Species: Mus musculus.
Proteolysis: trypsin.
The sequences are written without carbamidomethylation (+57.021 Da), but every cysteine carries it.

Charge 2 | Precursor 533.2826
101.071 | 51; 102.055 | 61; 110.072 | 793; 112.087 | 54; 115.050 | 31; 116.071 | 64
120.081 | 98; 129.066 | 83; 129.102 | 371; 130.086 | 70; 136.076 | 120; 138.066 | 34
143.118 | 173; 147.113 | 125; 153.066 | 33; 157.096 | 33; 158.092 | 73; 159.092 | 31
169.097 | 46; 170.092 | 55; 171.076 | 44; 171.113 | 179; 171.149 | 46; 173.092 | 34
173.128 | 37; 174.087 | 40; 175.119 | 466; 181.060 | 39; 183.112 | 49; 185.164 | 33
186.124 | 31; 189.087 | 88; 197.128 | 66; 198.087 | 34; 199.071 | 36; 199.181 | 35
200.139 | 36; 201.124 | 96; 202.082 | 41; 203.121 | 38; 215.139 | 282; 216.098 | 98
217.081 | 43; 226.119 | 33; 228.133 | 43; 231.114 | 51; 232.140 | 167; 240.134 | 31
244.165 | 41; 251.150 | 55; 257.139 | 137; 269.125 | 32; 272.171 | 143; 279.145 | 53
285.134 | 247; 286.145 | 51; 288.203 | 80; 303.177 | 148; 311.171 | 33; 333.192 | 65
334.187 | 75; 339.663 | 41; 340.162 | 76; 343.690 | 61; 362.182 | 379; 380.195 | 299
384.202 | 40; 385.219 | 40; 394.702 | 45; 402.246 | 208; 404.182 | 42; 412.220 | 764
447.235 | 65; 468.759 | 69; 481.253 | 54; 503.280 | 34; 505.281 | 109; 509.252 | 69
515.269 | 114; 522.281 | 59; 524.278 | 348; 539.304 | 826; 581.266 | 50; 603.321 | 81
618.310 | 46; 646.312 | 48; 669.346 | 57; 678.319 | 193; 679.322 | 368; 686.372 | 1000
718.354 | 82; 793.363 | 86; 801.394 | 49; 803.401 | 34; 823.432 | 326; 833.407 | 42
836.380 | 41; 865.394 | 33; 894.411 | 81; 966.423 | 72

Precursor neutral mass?
1064.551 Da, where the mass equals 2 times (m/z − 1.00728).

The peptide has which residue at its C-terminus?
R = arginine.

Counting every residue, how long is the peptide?
Its length is 8 residues.

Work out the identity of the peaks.
101.07 (immonium Q), 102.06 (a1), 110.07 (immonium H), 112.09 (immonium R-NH3), 120.08 (immonium F), 158.09 (y1-NH3), 175.12 (y1), 200.14 (int VQ-CO), 215.14 (a2), 228.13 (int VQ), 251.15 (int IH), 257.14 (int HF-CO), 285.13 (int HF), 303.18 (y2), 343.69 (y5++), 362.18 (b3-H2O), 380.20 (b3), 384.20 (int FHV), 385.22 (y3-NH3), 402.25 (y3), 412.22 (y6++), 468.76 (y7++), 509.25 (b4-H2O), 522.28 (y4-NH3), 524.28 (p-H2O++), 539.30 (y4), 646.31 (b5-H2O), 669.35 (y5-NH3), 686.37 (y5), 823.43 (y6)

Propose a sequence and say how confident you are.
1. EIHFHVQR: 99%

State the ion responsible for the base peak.
m/z 686.372 is labelled y5, which refers to the last 5 residues (FHVQR), charge 1+.

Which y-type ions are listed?
y1, y2, y3, y4, y5, y6 and y7.